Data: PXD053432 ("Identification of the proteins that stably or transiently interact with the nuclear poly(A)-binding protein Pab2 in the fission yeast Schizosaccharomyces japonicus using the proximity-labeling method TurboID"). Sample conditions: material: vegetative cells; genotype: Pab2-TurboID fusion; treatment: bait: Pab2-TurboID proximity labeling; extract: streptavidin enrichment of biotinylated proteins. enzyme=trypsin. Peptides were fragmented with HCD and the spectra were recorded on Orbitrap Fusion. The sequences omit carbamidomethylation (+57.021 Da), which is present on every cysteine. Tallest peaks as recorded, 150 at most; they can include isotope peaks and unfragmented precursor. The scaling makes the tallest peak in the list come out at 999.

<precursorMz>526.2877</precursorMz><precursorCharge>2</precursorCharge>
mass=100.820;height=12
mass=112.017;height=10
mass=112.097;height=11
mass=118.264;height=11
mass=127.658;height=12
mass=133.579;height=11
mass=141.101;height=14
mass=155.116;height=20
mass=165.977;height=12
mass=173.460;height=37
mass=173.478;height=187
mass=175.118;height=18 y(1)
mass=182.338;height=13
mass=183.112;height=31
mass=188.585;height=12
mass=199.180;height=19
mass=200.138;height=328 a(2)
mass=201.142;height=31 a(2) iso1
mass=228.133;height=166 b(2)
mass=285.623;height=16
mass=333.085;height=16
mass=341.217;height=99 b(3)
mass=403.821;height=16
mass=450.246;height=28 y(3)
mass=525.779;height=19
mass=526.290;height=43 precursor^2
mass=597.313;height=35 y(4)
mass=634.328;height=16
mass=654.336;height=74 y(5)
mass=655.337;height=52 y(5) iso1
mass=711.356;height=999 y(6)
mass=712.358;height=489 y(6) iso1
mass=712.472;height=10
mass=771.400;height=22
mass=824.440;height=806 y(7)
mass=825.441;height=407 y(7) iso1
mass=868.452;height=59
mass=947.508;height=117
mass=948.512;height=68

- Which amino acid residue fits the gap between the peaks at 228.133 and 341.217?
  The match is leucine or isoleucine (L/I): gap 113.084, residue mass 113.084.

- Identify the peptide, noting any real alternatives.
  * NLIGGFFQR	near certain

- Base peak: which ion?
  Peak m/z 711.356 -> y(6): the last 6 residues (GGFFQR), charge 1+.

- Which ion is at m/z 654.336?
  m/z 654.336 is assigned as y(5), that is, the last 5 residues (GFFQR), charge 1+.